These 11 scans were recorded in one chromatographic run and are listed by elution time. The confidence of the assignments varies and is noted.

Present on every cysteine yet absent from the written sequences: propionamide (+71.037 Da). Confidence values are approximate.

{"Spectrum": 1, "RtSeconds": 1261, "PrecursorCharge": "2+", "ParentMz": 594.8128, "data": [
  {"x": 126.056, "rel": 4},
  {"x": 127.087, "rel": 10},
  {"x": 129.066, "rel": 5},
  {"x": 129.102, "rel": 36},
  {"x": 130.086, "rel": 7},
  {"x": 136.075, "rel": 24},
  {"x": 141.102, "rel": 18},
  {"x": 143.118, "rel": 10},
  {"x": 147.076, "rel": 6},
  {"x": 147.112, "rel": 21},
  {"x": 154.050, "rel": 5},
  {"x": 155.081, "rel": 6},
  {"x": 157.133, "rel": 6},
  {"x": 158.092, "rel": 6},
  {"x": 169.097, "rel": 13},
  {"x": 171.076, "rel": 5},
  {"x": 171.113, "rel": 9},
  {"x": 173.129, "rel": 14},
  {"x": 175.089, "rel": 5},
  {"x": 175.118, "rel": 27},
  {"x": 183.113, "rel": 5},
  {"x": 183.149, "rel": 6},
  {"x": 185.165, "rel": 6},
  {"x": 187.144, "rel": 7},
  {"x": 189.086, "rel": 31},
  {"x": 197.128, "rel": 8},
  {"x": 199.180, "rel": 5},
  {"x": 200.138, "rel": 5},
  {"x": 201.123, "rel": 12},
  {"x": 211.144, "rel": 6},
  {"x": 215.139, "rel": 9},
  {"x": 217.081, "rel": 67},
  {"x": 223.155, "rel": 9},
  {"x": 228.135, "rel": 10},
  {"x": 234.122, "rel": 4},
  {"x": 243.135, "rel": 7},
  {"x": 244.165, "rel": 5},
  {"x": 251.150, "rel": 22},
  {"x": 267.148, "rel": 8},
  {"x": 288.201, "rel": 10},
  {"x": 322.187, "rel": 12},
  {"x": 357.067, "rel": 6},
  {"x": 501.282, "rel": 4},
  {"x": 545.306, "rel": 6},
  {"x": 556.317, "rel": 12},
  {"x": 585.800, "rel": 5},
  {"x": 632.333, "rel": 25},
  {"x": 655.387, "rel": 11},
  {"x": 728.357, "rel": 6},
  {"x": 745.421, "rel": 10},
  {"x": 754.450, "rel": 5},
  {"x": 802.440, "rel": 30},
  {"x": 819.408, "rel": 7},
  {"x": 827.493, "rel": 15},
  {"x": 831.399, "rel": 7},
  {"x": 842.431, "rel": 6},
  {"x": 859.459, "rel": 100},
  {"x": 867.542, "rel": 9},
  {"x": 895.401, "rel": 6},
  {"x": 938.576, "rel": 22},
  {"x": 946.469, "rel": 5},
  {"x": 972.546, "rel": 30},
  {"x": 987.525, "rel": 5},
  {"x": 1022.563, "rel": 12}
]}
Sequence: SEIGGLSEQIR (confident, 99%)
From protein: 26S proteasome regulatory subunit 10B (Psmc6, P62334)
Peptide ends: one end was not made by the enzyme
Assignments: int IG-CO 143.118, y1-NH3+ 158.092, int IG 171.113, int LS-CO 173.129, y1+ 175.118, int LS-H2O 183.113, a2+ 189.086, int LS 201.123, int EI-CO 215.139, b2+ 217.081, int IGG 228.135, int EI 243.135, y2+ 288.201, y4+ 545.306, parent-H2O++ 585.800, y5+ 632.333, y6+ 745.421, y7+ 802.440, y8-NH3+ 842.431, y8+ 859.459, y9+ 972.546

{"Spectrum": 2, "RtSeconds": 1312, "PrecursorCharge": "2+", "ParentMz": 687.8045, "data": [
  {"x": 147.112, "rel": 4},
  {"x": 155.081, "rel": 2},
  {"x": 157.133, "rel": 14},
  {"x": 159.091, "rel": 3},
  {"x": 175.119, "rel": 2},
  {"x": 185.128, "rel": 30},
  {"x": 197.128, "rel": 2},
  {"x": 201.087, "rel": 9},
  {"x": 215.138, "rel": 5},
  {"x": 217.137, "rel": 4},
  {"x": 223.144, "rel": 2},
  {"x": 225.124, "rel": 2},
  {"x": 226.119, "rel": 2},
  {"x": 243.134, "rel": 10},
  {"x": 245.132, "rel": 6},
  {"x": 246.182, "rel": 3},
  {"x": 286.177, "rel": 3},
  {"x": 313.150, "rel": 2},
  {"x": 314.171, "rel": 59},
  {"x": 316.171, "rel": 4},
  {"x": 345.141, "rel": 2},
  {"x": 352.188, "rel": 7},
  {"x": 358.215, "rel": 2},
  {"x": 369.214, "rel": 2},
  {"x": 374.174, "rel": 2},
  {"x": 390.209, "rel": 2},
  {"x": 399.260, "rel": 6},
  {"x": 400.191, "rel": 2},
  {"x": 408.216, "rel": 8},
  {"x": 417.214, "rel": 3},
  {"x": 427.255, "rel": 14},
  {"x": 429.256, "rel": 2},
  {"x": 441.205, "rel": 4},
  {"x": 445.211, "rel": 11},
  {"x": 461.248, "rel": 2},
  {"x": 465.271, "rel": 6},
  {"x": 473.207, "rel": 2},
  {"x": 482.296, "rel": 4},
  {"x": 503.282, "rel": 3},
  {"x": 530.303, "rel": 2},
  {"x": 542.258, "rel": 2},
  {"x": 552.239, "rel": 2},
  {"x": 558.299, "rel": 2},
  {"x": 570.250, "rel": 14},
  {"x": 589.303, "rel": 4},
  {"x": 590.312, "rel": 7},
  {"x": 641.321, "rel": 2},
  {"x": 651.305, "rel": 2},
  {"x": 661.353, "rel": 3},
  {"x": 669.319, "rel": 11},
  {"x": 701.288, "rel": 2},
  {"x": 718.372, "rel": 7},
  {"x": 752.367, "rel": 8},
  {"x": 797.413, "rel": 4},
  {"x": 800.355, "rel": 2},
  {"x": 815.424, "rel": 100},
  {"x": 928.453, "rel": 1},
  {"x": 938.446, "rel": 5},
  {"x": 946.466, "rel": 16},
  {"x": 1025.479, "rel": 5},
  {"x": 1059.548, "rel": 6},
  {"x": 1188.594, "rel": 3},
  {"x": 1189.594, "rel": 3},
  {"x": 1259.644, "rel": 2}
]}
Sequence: ADYSWYQAGSAR (probable, 90%)
From protein: Immunoglobulin superfamily member 8 (Igsf8, Q8R366)
Peptide ends: one end was not made by the enzyme
Assignments: imm(W) 159.091, y1+ 175.119, y4+ 390.209, y5+ 461.248, y6+ 589.303, y7+ 752.367, y8+ 938.446, y9+ 1025.479

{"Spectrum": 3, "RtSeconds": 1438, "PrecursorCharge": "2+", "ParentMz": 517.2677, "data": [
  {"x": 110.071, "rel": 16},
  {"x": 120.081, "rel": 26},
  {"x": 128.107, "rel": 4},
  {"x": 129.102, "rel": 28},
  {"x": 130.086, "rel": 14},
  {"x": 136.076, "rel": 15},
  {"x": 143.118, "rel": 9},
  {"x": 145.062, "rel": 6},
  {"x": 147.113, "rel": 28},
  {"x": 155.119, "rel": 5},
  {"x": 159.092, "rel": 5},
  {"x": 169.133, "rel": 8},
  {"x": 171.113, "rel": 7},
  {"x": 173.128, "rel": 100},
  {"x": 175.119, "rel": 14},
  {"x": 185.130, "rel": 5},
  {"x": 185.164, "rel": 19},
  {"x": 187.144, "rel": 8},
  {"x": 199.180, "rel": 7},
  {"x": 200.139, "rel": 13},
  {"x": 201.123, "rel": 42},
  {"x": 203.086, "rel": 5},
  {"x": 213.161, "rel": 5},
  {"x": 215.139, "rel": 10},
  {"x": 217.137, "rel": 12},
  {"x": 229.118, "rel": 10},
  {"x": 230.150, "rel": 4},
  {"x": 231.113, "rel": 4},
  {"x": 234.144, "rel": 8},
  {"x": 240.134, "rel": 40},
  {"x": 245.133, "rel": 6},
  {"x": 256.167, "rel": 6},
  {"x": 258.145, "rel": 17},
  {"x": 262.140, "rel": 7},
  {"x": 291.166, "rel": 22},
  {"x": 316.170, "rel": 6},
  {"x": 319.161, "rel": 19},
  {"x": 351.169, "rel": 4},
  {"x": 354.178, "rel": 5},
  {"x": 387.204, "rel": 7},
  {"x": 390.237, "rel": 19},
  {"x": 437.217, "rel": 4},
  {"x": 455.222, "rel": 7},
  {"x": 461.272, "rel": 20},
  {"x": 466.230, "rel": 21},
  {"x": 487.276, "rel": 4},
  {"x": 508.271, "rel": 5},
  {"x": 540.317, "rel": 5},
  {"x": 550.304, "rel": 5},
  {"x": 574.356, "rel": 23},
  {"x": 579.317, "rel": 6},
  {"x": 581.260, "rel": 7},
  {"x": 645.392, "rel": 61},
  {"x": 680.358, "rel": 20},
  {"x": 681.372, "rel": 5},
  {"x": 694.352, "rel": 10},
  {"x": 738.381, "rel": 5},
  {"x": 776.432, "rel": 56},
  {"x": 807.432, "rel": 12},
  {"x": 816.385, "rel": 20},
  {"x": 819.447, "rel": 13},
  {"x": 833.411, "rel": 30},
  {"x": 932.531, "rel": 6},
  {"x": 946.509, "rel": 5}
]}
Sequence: SLH[+15.9949]TLFGDK (probable, 90%)
Assignments: imm(H) 110.071, imm(F) 120.081, y1-H2O+ 129.102, y1-NH3+ 130.086, y1+ 147.113, a2+ 173.128, int TL-CO 187.144, b2+ 201.123, int TL 215.139, y2+ 262.140, y3+ 319.161, b3+ 354.178, b4-H2O+ 437.217, b4+ 455.222, y4+ 466.230, parent-H2O++ 508.271, b5-H2O+ 550.304, y5+ 579.317, y6+ 680.358, y7-NH3+ 816.385, y7+ 833.411, y8+ 946.509

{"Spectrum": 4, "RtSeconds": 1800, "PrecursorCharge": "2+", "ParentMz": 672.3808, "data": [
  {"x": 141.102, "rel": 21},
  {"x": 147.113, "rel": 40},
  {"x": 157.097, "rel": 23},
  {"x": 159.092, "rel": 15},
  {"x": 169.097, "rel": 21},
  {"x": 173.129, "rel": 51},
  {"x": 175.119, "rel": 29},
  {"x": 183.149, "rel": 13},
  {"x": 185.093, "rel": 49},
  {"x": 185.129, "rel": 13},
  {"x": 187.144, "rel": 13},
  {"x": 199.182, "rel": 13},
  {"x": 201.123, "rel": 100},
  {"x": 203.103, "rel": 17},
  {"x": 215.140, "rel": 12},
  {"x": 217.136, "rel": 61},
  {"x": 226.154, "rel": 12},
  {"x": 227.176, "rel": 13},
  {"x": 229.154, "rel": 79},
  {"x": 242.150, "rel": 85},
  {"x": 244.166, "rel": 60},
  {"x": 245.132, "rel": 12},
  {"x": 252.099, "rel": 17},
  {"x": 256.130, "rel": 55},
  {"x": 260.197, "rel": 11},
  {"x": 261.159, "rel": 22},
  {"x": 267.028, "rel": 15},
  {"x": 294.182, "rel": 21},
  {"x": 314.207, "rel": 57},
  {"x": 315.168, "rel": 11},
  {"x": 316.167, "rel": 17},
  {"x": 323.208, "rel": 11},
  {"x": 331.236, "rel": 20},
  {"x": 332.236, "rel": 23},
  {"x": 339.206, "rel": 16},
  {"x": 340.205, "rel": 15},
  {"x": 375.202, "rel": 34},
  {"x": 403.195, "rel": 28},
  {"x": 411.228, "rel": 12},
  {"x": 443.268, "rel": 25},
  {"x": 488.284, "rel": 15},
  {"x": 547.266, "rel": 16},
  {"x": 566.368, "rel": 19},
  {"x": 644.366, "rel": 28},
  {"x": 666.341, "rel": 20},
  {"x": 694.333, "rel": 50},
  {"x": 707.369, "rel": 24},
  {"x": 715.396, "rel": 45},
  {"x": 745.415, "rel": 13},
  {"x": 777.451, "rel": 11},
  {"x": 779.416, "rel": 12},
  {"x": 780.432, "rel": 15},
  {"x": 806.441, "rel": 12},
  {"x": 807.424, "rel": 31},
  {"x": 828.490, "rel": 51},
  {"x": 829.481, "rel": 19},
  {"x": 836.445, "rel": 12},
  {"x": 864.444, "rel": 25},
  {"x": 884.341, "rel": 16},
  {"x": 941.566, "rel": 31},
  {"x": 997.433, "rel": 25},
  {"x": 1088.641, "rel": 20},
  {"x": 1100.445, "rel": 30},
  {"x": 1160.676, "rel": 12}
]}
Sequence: SPAFILAAESLPK (confident, 99%)
From protein: Collagen alpha-3(VI) chain (Col6a3, E9PWQ3)
Peptide ends: one end was not made by the enzyme
Assignments: y1+ 147.113, a2+ 157.097, b2+ 185.093, y2-H2O+ 226.154, y2+ 244.166, b3+ 256.130, int PAF 316.167, a4+ 375.202, b4+ 403.195, y6+ 644.366, y7+ 715.396, y8+ 828.490, y9+ 941.566, y10+ 1088.641

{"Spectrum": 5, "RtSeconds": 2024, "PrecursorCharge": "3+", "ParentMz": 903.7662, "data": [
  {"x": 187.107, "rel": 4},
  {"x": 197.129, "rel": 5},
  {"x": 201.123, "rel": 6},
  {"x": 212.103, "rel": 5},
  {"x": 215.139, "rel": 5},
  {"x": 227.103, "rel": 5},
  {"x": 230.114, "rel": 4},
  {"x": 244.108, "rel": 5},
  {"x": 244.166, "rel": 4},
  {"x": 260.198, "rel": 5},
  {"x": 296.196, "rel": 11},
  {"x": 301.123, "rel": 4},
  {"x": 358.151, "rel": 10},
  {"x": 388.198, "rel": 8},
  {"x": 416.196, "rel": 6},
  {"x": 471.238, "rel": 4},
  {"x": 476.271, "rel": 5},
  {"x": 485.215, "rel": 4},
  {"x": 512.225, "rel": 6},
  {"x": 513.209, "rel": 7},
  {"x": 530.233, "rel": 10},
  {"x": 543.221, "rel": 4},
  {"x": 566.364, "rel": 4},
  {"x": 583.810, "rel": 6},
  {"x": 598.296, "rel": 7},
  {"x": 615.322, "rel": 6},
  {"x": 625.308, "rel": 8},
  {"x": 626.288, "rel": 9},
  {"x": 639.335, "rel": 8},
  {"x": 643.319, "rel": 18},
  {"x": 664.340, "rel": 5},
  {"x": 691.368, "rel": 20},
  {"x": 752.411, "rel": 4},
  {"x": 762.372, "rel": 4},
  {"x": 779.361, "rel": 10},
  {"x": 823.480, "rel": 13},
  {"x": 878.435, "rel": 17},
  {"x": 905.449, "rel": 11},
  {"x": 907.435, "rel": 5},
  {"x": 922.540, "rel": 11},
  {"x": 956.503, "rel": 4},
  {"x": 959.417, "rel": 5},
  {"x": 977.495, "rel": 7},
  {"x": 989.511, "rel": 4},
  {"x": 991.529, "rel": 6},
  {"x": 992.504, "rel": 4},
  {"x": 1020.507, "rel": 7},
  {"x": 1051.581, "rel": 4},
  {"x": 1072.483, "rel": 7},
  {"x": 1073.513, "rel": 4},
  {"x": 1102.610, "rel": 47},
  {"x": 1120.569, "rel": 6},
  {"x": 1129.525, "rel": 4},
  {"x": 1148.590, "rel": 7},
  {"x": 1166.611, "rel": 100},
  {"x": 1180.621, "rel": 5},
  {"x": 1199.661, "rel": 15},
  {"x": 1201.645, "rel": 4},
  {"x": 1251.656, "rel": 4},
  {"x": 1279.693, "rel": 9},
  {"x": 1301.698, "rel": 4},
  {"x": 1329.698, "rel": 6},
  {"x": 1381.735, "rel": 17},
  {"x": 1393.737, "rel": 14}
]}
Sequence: [+27.9949]-TFEHVTSEIGAEEAEEVGVEHLLR (unlikely, 35%)
Assignments: b4+ 543.221, y7+ 823.480, y8+ 922.540, b8+ 959.417, y9+ 1051.581, b9+ 1072.483, b10+ 1129.525, y10+ 1180.621, y11+ 1251.656

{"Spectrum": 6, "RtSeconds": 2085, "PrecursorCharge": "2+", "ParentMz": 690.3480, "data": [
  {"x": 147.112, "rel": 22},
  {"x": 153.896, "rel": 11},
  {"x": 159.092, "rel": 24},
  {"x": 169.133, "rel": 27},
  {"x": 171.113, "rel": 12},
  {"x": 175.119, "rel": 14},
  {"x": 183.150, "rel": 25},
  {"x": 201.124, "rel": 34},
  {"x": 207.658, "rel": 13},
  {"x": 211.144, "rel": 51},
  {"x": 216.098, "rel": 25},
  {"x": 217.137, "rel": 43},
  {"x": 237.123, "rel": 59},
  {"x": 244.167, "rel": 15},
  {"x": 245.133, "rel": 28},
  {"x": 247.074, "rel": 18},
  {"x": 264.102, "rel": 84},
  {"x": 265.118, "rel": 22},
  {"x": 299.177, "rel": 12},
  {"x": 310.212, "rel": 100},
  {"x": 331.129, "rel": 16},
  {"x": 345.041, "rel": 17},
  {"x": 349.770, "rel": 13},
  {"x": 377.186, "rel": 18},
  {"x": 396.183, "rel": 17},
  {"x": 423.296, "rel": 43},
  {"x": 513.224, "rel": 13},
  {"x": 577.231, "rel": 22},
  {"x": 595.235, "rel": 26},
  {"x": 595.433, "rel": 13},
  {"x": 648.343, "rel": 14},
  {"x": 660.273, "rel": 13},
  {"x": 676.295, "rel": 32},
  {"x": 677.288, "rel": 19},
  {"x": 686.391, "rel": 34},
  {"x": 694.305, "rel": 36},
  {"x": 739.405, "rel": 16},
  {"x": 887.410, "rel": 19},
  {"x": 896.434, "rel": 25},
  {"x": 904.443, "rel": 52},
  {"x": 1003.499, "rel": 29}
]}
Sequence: TYNTDVPLVLMN (confident, 99%)
From protein: UTP--glucose-1-phosphate uridylyltransferase (Ugp2, Q91ZJ5)
Peptide ends: one end was not made by the enzyme
Assignments: int PL-CO 183.150, int PL 211.144, int NT 216.098, int LM-CO 217.137, a2+ 237.123, int LM 245.133, y2-NH3+ 247.074, y2+ 264.102, b2+ 265.118, int VPL 310.212, y3+ 377.186, int PLVL 423.296, b5-H2O+ 577.231, b5+ 595.235, b6-H2O+ 676.295, y6+ 686.391, b6+ 694.305, b8-NH3+ 887.410, b8+ 904.443

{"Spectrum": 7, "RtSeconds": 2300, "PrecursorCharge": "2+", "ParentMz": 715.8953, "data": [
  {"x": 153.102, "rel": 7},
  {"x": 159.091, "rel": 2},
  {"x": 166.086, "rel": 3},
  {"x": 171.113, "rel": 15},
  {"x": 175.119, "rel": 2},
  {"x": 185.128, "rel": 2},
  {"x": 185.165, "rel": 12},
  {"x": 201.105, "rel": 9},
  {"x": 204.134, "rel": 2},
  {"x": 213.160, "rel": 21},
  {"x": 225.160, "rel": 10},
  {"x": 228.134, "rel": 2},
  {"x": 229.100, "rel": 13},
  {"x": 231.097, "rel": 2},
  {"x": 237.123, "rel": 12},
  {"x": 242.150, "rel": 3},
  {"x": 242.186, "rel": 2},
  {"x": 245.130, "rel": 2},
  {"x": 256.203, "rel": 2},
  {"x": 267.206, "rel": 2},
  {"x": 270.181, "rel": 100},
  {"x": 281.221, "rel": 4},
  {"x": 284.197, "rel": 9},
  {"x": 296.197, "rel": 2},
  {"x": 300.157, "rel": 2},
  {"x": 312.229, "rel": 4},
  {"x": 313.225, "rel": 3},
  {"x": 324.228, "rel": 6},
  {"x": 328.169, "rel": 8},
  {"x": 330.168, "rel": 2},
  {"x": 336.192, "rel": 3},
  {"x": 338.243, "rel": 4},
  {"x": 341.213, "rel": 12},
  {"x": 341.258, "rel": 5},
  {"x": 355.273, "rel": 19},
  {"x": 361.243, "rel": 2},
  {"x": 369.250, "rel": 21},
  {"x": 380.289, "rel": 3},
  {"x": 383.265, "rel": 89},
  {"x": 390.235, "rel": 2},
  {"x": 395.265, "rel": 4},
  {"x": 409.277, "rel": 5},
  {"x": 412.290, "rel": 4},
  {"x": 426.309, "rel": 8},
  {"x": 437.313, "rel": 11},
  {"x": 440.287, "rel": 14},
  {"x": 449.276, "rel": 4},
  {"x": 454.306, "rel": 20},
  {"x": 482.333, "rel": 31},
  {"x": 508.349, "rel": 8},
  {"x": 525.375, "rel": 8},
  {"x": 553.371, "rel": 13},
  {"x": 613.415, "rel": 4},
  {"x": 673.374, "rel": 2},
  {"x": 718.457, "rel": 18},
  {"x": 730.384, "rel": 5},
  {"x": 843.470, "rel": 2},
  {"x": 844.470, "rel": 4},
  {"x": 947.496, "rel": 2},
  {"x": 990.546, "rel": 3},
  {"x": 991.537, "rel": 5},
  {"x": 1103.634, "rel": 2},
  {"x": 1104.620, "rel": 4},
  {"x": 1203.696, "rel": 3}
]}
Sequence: PMVLFLGPWSVGK (probable, 90%)
From protein: Sarcalumenin (Srl, Q7TQ48)
Assignments: imm(W) 159.091, a2+ 201.105, y2+ 204.134, b2+ 229.100, b3+ 328.169, y4+ 390.235, y6+ 673.374, y7+ 730.384, y8+ 843.470, y9+ 990.546, y10+ 1103.634

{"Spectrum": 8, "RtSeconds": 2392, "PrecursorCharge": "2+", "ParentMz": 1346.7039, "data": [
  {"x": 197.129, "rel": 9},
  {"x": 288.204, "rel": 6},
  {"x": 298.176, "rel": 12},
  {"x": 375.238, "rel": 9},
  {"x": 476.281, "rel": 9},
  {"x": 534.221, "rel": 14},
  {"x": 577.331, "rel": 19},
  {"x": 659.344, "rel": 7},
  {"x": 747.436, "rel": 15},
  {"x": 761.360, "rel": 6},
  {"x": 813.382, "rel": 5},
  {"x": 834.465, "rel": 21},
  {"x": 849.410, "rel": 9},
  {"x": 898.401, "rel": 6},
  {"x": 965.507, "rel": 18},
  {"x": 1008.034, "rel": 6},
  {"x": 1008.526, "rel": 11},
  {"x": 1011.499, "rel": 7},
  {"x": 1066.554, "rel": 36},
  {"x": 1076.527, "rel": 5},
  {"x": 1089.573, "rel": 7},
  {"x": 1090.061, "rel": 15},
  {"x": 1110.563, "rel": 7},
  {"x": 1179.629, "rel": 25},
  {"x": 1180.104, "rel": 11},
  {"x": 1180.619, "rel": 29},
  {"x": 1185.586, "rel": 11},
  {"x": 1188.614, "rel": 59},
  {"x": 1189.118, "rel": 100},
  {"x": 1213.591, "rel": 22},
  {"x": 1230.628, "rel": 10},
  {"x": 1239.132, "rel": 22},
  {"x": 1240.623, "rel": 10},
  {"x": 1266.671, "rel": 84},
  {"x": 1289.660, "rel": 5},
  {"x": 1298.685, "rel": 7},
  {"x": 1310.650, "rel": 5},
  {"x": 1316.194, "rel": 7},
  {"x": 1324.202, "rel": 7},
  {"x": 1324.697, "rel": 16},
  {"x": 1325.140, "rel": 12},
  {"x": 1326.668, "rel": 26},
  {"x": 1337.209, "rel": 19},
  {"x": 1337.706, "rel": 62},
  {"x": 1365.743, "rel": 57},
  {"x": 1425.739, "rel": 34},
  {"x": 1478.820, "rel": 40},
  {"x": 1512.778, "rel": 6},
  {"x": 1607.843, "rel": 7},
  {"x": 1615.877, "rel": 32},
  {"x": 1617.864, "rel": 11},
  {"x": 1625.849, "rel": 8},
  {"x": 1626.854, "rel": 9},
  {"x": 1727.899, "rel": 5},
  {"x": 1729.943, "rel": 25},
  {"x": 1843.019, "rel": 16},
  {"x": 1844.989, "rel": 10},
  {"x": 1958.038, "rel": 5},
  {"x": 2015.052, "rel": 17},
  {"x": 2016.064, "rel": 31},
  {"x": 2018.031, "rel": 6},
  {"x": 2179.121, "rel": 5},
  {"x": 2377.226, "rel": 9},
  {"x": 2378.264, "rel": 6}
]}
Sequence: LTTPTYGDLNHLVSLTMSGITTSLR with an M+1 precursor (confident, 99%)
From protein: Tubulin beta-1 chain (Tubb1, A2AQ07)
Assignments: b2-H2O+ 197.129, y2+ 288.204, b3-H2O+ 298.176, y3+ 375.238, y4+ 476.281, int PTYGD 534.221, y5+ 577.331, b6-H2O+ 659.344, y7+ 747.436, y8+ 834.465, b8+ 849.410, y9+ 965.507, y19++ 1008.034, y10+ 1066.554, b10+ 1076.527, y20++ 1089.573, y11+ 1179.629, y22-NH3++ 1180.104, a11+ 1185.586, y22++ 1188.614, y22++ 13C 1189.118, b11+ 1213.591, y23-NH3++ 1230.628, y23++ 1239.132, y12+ 1266.671, y24++ 1289.660, b12+ 1326.668, parent-H2O++ 1337.209, parent-NH3++ 1337.706, y13+ 1365.743, b13+ 1425.739, y14+ 1478.820, b14+ 1512.778, b15-H2O+ 1607.843, y15+ 1615.877, b15+ 1625.849, b15+ 13C 1626.854, y16+ 1729.943, y17+ 1843.019, y18+ 1958.038, y19+ 2015.052, y19+ 13C 2016.064

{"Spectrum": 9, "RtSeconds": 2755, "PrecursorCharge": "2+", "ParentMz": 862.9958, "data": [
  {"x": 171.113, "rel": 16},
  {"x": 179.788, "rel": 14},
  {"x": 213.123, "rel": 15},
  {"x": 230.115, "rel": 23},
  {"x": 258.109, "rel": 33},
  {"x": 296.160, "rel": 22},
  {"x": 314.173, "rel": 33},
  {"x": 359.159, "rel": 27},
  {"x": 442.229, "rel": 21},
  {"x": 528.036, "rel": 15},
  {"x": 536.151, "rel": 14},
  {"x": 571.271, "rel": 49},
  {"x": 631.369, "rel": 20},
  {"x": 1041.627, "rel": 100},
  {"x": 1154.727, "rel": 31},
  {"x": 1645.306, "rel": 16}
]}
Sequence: [+27.9949]-AITQELPSLLGSIGLGK (possible, 40%)
Assignments: int LG 171.113, b2+ 213.123, int TQ 230.115, int QE 258.109, b3-H2O+ 296.160, b3+ 314.173, int TQE 359.159, b4+ 442.229, b5+ 571.271, y7+ 631.369, y11+ 1041.627, y12+ 1154.727

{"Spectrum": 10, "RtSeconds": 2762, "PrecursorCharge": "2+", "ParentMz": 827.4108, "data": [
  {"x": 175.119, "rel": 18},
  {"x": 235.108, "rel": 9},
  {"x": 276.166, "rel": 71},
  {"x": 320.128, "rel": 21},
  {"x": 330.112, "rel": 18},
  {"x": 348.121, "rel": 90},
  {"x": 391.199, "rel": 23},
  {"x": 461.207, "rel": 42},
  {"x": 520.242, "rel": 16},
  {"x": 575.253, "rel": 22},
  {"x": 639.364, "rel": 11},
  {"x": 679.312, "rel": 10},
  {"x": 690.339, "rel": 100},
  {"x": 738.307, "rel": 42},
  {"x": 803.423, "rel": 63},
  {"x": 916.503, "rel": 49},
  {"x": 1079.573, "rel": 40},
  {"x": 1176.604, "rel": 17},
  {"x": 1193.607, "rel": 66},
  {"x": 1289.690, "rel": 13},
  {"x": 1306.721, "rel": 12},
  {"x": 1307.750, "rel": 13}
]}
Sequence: [+27.9949]-STMINYLLGLEDTR (probable, 90%)
From protein: Sarcalumenin (Srl, Q7TQ48)
Assignments: y1+ 175.119, y2+ 276.166, a3+ 320.128, b3-H2O+ 330.112, b3+ 348.121, y3+ 391.199, b4+ 461.207, y4+ 520.242, b5+ 575.253, y6+ 690.339, b6+ 738.307, y7+ 803.423, y8+ 916.503, y9+ 1079.573, y10-NH3+ 1176.604, y10+ 1193.607, y11-NH3+ 1289.690, y11+ 1306.721

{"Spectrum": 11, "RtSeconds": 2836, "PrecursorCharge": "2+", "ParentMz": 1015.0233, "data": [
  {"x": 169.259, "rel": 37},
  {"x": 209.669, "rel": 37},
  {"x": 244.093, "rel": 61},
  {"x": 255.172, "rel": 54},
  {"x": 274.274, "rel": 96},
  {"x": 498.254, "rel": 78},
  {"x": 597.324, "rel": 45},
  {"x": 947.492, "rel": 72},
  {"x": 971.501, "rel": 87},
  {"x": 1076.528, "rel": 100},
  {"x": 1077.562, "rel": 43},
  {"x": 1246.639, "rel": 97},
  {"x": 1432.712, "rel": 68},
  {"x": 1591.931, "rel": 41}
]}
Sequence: [+27.9949]-LIQDVWGIEGPIDAAFTR (unlikely, 35%)
Assignments: int QD 244.093, b2+ 255.172, b4+ 498.254, b5+ 597.324, y9+ 947.492, y10+ 1076.528, y12+ 1246.639, y13+ 1432.712

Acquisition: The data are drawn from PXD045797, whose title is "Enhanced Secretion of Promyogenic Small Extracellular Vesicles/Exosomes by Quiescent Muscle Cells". Sample organism: Mus musculus. Exosome pellets from ultracentrifugation, lysed, 50 µg run on SDS-PAGE, lanes cut into 10 slices, reduced, alkylated, in-gel trypsin digest, C18 tip desalting; nanoLC on PepMap C18 25 cm column, 60 min gradient, Orbitrap Exploris 240. Recorded for this sample: strain: C2C12A2 myoblast subclone; material: small extracellular vesicles (exosomes) from culture supernatant; extract: ultracentrifugation exosome pellet, SDS-PAGE in-gel trypsin digest. The proteins had been digested by trypsin. MS/MS on Orbitrap Exploris 240, fragmentation by HCD.